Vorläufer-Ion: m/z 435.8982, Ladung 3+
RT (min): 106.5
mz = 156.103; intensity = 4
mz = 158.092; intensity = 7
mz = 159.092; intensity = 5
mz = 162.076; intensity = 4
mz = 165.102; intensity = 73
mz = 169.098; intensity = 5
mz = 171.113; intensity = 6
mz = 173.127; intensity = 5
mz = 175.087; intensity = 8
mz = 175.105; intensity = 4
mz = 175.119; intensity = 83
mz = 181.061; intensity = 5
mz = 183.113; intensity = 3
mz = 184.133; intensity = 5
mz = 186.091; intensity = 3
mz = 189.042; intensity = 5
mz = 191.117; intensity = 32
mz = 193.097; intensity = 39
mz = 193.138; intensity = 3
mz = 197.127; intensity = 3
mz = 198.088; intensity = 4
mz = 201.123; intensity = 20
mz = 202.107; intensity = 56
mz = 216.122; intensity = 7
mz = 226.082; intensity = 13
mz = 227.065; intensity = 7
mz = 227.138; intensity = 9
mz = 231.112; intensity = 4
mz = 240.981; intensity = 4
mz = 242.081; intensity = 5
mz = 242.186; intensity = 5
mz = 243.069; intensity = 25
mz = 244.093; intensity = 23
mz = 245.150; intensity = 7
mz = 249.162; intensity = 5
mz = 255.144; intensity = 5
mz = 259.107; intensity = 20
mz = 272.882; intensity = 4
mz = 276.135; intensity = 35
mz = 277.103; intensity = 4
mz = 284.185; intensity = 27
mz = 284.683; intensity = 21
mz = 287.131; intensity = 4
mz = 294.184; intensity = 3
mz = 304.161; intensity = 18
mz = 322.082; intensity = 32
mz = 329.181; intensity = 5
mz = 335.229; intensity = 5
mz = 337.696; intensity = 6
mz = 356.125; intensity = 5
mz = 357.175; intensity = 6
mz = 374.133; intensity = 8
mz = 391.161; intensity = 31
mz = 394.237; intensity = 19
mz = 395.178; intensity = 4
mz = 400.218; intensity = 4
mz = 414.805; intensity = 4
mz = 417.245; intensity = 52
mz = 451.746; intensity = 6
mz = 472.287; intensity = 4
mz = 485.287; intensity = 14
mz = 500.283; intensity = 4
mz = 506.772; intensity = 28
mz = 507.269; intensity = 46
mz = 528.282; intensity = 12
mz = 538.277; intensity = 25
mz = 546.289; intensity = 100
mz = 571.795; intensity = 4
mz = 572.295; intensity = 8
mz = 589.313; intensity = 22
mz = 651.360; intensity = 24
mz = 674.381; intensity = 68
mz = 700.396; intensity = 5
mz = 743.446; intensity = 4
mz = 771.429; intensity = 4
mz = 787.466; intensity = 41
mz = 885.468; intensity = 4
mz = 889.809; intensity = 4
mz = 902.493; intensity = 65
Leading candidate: GAFQDLKELER
How sure: 99%
Modifications: none
Error: +0.2 ppm
Bonds covered: 9 of 10
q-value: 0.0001
Protein match: Slit homolog 2 protein (Slit2, Q9R1B9)
Protein's organism: Mus musculus
Precursor neutral mass: 1304.673 Da
Labelled peaks: 175.12 (y1), 304.16 (y2), 417.25 (y3), 546.29 (y4), 674.38 (y5), 337.70 (y5^2+), 787.47 (y6), 394.24 (y6^2+), 902.49 (y7), 451.75 (y7^2+), 589.31 (y9^2+), 276.14 (b3), 158.09 (y1-17), 287.13 (y2-17), 400.22 (y3-17), 528.28 (y4-18), 329.18 (y5-17^2+), 885.47 (y7-17), 506.77 (y8-18^2+), 507.27 (y8-17^2+), 242.19 (internal LK), 244.09 (internal QD), 357.18 (internal QDL), 391.16 (internal FQD)

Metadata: Derived from Mus musculus. Proteolysis was carried out with trypsin. Setup: Q Exactive, HCD.